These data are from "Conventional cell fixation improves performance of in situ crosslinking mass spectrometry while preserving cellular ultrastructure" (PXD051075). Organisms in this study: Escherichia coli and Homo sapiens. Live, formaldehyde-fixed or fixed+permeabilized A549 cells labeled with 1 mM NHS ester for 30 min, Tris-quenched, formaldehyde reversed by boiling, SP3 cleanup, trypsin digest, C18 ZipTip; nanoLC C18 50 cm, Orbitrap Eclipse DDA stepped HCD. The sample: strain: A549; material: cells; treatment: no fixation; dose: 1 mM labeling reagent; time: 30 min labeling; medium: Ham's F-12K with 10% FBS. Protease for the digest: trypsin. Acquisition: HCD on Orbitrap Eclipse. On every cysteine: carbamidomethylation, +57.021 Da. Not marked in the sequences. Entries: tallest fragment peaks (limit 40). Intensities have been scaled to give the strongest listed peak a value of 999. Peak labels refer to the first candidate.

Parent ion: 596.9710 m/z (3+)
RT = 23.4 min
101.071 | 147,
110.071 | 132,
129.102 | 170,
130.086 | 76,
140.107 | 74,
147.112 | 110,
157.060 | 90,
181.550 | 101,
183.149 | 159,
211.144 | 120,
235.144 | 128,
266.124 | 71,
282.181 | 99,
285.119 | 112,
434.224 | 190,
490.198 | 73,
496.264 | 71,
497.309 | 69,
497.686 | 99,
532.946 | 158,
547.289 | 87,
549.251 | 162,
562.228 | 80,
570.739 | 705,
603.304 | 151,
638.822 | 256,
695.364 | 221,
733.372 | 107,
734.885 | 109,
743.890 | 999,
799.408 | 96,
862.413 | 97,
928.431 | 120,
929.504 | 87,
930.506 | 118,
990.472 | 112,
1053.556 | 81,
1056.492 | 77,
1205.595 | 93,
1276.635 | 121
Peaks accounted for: 101.071: immonium Q, 129.102: y1-H2O, 130.086: y1-NH3, 147.112: y1, 157.060: b2-H2O, 183.149: internal-PL-CO, 211.144: internal-PL, 266.124: y5-H2O++, 282.181: internal-PLA, 285.119: b3-H2O, 434.224: y4, 496.264: y13+++, 497.309: internal-PLASK, 549.251: y5, 603.304: y10++, 638.822: y11++, 695.364: y12++, 733.372: y6, 734.885: y13-H2O++, 743.890: y13++, 799.408: y14-NH3++, 862.413: y7, 990.472: y8, 1205.595: y10, 1276.635: y11
Proposed peptide: SSQPLASKQEK[+56.0262]DGTEK
Conf.: 90%
Other candidates: nothing close
Formula: C74H125N21O30
Theoretical neutral mass: 1787.8901 Da
Explained intensity: 65%
Backbone bonds with an ion: 10 of 15
From protein: High mobility group protein HMG-I/HMG-Y (HMGA1, P17096)
Position in protein: 8-23
Protein's organism: Homo sapiens
Order not fixed by the main ion series: S1-Q3, S7-K8, G13-E15